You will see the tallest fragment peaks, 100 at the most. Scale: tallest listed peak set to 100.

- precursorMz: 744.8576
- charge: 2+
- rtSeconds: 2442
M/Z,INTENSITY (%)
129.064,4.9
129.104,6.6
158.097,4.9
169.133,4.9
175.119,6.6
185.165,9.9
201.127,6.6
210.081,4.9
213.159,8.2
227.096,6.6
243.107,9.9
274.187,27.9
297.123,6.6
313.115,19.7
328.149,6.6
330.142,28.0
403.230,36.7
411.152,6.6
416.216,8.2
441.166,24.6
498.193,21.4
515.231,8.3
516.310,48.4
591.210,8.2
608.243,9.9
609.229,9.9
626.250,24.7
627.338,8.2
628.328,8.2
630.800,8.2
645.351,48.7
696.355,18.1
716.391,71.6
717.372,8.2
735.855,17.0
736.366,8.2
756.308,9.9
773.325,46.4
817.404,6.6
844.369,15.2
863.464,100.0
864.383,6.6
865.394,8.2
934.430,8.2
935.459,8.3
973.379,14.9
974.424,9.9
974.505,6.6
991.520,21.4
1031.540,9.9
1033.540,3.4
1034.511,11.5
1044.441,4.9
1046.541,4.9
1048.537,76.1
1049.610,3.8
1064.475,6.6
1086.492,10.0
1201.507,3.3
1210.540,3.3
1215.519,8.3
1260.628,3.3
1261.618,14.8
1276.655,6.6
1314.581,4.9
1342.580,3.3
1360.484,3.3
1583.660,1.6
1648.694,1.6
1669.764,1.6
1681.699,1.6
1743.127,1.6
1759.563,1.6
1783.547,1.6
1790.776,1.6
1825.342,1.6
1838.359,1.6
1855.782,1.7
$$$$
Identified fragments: 175.119 [y_1], 274.187 [y_2], 403.230 [y_3], 516.310 [y_4], 645.351 [y_5], 716.391 [y_6], 863.464 [y_7], 991.520 [y_8], 1048.537 [y_9], 313.115 [b_4], 441.166 [b_5], 498.193 [b_6], 626.250 [b_7], 773.325 [b_8], 844.369 [b_9], 1086.492 [b_11], 1215.519 [b_12], 1314.581 [b_13], 627.338 [y_5-H2O], 628.328 [y_5-NH3], 974.505 [y_8-NH3], 608.243 [b_7-H2O], 609.229 [b_7-NH3], 756.308 [b_8-NH3], 735.855 [precursor-H2O²⁺], 243.107 [internal GGQ], 330.142 [internal SGGQ]
Candidate peptides:
  (pyro)-QSGGQGQFAEIEVR | near certain, 99%
Modified residues: cyclisation to pyroglutamate on the N-terminus
Calculated mass: 1487.7005 Da
Mass error: +0.1 ppm
Matched intensity: 70%
Precursor neutral mass: 1487.701 Da
Order not shown by the fragments: Q1-G4

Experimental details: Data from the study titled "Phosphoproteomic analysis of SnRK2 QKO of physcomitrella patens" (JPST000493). Sample details: organism: Physcomitrella patens. Cleaved with trypsin. Acquisition instrument: TripleTOF 5600.